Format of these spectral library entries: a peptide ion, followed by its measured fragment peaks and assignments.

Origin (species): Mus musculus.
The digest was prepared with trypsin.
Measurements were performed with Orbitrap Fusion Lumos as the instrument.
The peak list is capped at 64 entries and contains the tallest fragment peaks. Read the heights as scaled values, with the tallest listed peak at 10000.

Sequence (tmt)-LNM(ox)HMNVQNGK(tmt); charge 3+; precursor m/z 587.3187
230.170 (10000) [intact tag]
357.202 (8916)
457.297 (7988) [b2]
547.340 (7632) [y3]
325.203 (6191)
658.373 (5757) [y4-NH3]
433.297 (5342) [y2]
675.399 (5093) [y4]
540.335 (4966) [b3-CH4SO]
248.181 (4939)
339.201 (4915)
376.276 (4902) [y1]
461.742 (4558)
604.333 (3982) [b3]
371.200 (3853) [b4++]
363.202 (3494)
404.721 (3096)
677.393 (2776) [b4-CH4SO]
349.205 (2571)
343.255 (2532) [b1]
511.277 (2052)
774.467 (1992) [y5]
493.742 (1973) [b6++]
474.331 (1957)
512.340 (1956)
555.823 (1956)
560.343 (1881)
741.392 (1824) [b4]
479.743 (1721)
725.397 (1703)
530.314 (1677) [y3-NH3]
439.231 (1649)
316.690 (1641)
888.511 (1581) [y6]
462.237 (1497)
447.745 (1443)
436.720 (1360) [b5++]
649.399 (1296)
429.302 (1272) [a2]
315.260 (1252) [a1]
555.344 (1196)
686.368 (1100)
348.689 (988)
685.384 (984)
871.483 (983) [y6-NH3]
186.124 (973)
922.479 (931) [b6-CH4SO]
497.279 (867)
739.432 (851)
697.401 (803)
657.390 (789) [y4-H2O]
175.119 (742)
193.109 (740)
488.766 (722)
329.198 (721)
558.308 (716)
390.723 (713)
808.435 (706) [b5-CH4SO]
375.273 (702)
569.406 (684)
176.160 (646)
276.167 (632)
301.207 (616)
713.397 (616) [a4]
Match probability: 98%

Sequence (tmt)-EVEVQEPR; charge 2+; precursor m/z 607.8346
272.172 (10000) [y2]
175.119 (9995) [y1]
230.170 (7017) [intact tag]
575.801 (6948)
248.181 (6641)
225.043 (5381)
587.324 (4331) [b3]
239.095 (3716)
136.076 (3591)
359.213 (3289) [b1]
255.145 (2905) [y2-NH3]
376.276 (2754)
158.093 (2615) [y1-NH3]
686.391 (2542) [b4]
221.084 (2485)
814.452 (2162) [b5]
164.082 (2035)
780.362 (1991)
446.209 (1990)
331.218 (1780) [a1]
299.062 (1779)
1060.539 (1763)
1057.531 (1754)
136.087 (1752)
345.225 (1481)
943.495 (1371) [b6]
994.471 (1350)
432.203 (1317)
458.281 (1283) [b2]
167.055 (1266)
910.428 (1262)
996.476 (1257)
149.045 (1241)
277.167 (1142)
300.062 (1141)
246.156 (917)
366.177 (913)
993.466 (895)
865.448 (887)
344.213 (877)
856.453 (861) [y7]
293.113 (828)
809.377 (802)
230.114 (765)
579.338 (765)
425.716 (740)
517.274 (734)
651.318 (706)
893.447 (681)
513.314 (678)
343.254 (674)
140.082 (672)
222.084 (663)
213.087 (662)
474.240 (652)
658.401 (620) [a4]
143.118 (608)
227.138 (603)
173.149 (603)
812.360 (596)
529.226 (593)
201.124 (577)
516.242 (577)
559.326 (572) [a3]
Match probability: 99%

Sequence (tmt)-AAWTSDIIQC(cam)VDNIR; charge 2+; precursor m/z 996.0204
230.171 (10000) [intact tag]
301.208 (3608) [b1]
175.119 (3269) [y1]
861.433 (3081) [b6]
402.247 (3025) [y3]
372.245 (2935) [b2]
273.213 (2311) [a1]
248.181 (1887)
344.250 (1378) [a2]
1130.601 (1132) [y9]
376.277 (1124)
188.160 (967)
120.081 (967)
558.325 (897) [b3]
159.092 (894) [Imm-W]
974.518 (877) [b7]
136.076 (739)
1143.603 (728)
540.303 (645)
200.140 (594) [int. NI-CO]
158.093 (572) [y1-NH3]
659.374 (572) [b4]
530.330 (555) [a3]
385.221 (548) [y3-NH3]
377.240 (545)
1333.667 (528)
272.071 (521)
186.153 (496)
393.235 (496)
365.240 (488)
246.157 (474)
1087.604 (472) [b8]
173.150 (471)
288.204 (456) [y2]
349.245 (452)
512.308 (429)
507.278 (424)
230.078 (411) [int. DN]
343.256 (405)
242.150 (401) [int. IQ]
517.274 (386) [y4]
1433.715 (384) [y12]
776.374 (377) [y6]
304.115 (364) [int. TSD]
315.260 (352)
1017.518 (350) [y8]
585.383 (349)
213.088 (341)
1834.899 (338)
228.135 (334) [int. NI]
297.156 (323)
175.157 (322)
260.107 (305) [int. C(cam)V]
178.302 (294)
201.124 (287)
523.345 (282)
503.195 (270) [int. QC(cam)VD]
232.112 (265) [int. C(cam)V-CO]
402.181 (263) [int. IQC(cam)]
271.177 (263) [y2-NH3]
289.097 (259) [int. QC(cam)]
200.146 (257)
389.251 (256)
270.108 (246)
Match probability: 99%